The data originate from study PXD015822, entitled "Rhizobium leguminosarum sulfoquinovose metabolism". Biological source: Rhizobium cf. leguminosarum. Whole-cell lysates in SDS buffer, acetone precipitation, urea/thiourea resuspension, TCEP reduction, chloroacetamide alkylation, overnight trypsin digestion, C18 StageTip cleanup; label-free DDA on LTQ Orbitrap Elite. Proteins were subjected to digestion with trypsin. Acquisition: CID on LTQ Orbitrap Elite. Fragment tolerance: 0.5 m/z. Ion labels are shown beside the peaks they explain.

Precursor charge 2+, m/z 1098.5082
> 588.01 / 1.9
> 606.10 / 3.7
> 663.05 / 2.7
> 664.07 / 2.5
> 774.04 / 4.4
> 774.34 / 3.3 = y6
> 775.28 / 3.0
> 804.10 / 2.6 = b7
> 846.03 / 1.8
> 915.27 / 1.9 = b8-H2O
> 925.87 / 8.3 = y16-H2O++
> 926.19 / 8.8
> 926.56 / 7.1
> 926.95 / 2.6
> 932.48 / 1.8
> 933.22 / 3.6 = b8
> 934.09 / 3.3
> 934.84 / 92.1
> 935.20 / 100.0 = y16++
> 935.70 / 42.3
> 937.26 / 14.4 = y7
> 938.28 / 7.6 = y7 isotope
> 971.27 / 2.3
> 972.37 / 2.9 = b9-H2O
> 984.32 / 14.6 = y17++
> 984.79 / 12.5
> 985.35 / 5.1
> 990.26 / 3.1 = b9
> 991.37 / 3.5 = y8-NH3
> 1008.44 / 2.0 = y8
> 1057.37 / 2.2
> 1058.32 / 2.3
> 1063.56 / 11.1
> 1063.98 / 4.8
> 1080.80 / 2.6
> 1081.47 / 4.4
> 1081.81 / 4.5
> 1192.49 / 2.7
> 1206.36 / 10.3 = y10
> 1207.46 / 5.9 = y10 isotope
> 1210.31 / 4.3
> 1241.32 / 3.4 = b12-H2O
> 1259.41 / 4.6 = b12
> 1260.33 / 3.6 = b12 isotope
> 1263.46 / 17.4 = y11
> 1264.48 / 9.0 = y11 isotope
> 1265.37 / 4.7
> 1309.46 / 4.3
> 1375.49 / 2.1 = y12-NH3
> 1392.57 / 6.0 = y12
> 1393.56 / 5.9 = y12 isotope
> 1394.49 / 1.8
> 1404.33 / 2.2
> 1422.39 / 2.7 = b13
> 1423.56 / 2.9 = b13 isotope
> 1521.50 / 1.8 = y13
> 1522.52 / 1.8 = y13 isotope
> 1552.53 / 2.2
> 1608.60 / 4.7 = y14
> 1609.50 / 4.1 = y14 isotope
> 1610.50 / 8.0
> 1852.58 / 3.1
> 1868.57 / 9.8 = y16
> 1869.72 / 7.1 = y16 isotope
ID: DIVPYSEEGPTAYEQNEVR [99%]
Mods: none | Monoisotopic mass: 2195.0019 Da | Mass error: -0.0 ppm | Backbone bonds with an ion: 10 of 18 | Measured neutral mass: 2195.002 Da